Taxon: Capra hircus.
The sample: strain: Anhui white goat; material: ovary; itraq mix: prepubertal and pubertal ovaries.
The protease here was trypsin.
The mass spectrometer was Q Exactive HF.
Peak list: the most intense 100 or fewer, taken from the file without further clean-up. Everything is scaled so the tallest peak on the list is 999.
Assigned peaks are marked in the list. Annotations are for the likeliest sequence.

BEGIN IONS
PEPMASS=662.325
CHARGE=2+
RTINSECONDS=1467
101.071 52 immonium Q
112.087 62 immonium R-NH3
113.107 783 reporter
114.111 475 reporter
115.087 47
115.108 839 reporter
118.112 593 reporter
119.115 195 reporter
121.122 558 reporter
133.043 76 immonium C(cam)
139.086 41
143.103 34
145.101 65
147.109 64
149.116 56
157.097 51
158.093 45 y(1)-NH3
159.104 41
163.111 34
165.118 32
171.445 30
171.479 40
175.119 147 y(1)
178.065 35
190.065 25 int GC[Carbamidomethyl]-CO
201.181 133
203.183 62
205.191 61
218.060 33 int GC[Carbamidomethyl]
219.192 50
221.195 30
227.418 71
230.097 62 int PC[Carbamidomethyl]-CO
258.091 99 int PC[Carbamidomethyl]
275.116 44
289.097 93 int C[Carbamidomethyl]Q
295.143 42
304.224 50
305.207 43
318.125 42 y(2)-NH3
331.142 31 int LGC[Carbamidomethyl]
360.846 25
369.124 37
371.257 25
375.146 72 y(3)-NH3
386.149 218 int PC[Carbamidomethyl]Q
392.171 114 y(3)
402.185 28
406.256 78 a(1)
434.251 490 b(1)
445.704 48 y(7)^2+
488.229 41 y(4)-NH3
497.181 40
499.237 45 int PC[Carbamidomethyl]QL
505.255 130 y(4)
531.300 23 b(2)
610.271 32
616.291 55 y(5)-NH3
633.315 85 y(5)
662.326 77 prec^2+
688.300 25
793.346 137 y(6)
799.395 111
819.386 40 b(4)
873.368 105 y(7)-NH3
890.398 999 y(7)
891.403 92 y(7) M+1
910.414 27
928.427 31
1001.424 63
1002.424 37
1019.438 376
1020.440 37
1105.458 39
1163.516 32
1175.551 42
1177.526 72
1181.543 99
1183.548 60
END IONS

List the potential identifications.
[iTRAQ8plex]-EPC[Carbamidomethyl]QLGC[Carbamidomethyl]R
Confidence: 99%

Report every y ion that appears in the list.
y1, y3, y4, y5, y6 and y7.

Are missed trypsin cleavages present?
Missed sites: 0.

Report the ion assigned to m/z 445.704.
You are looking at y(7)^2+ at m/z 445.704, which corresponds to the last 7 residues (PCQLGCR), charge 2+.